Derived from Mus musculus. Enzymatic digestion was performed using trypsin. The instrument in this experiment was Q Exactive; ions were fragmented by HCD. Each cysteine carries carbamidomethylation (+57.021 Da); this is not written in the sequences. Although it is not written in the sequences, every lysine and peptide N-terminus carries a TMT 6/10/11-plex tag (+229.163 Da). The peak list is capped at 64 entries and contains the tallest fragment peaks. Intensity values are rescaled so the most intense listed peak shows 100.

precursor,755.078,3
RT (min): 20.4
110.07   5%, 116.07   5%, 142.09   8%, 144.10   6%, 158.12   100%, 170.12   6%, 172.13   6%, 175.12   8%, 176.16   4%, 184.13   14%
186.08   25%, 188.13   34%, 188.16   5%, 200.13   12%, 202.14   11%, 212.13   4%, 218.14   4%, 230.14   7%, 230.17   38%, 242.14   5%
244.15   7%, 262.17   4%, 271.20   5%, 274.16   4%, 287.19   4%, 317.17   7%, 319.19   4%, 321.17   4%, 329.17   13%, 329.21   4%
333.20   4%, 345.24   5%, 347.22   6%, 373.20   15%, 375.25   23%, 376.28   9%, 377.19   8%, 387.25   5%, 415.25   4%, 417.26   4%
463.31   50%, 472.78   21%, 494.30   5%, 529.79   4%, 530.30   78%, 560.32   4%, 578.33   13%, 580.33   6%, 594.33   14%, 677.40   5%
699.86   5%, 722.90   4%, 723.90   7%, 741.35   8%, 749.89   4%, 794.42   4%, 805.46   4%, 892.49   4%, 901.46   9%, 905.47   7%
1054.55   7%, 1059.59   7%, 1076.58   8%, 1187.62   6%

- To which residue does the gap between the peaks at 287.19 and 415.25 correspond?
  Spacing 128.06 -> glutamine (Q), residue mass 128.06.

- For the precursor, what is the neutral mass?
  It is 2262.212 Da, since (m/z − 1.00728) × 3 gives that value.

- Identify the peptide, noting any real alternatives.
  1. GQGKDDQPSSGAVDSK, high

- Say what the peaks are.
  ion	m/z
y1	376.28
y2	463.31
y3	578.33
y4	677.40
y6	805.46
y7	892.49
y9	1076.58
b1	287.19
b2	415.25
b5++	472.78
b6	1059.59
b6++	530.30
b7++	594.33
y3-H2O	560.32
y10-NH3	1187.62
b11-NH3++	749.89
a2	387.25
cleaved tag	230.17